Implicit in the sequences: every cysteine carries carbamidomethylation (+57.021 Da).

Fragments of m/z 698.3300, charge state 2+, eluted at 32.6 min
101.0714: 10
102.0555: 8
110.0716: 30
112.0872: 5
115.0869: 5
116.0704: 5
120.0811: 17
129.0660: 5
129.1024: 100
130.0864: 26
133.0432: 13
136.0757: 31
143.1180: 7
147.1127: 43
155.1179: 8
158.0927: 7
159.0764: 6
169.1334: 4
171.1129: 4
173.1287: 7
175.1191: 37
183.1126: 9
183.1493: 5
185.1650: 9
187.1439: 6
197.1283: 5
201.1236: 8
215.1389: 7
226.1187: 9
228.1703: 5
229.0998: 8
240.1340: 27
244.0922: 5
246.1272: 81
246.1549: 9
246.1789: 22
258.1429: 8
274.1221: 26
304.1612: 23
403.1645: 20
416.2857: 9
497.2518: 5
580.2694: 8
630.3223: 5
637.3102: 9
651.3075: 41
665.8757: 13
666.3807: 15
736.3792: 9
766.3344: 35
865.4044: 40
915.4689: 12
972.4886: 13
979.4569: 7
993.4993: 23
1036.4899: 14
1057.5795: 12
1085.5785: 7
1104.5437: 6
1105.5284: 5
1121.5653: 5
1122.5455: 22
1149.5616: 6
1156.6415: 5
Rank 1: CLEKVDAFEER
Reliability: 0.99
Modifications: only the fixed ones
Theoretical neutral mass: 1394.6500 Da
Explained intensity: 47%
Protein match: Thiopurine S-methyltransferase (TPMT, P51580)
Position in protein: 216-226
Protein's organism: Homo sapiens
Fragment ions: 175.1191 y1, 304.1612 y2, 580.2694 y4, 651.3075 y5, 766.3344 y6, 865.4044 y7, 993.4993 y8, 497.2518 y8++, 1122.5455 y9, 274.1221 b2, 403.1645 b3, 630.3223 b5, 158.0927 y1-NH3, 1104.5437 y9-H2O, 133.0432 a1, 246.1272 a2, 228.1703 int KV, 240.1340 int EK-H2O, 258.1429 int EK, 102.0555 imm. E, 112.0872 imm. R-NH3, 120.0811 imm. F

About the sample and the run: Sample: Homo sapiens. Recorded for this sample: strain: ZR-75-1; material: cultured breast cancer cells; health: breast carcinoma cell line; method: label-free LC-MS/MS, Q Exactive. Digestion: trypsin. Precursors were fragmented using HCD.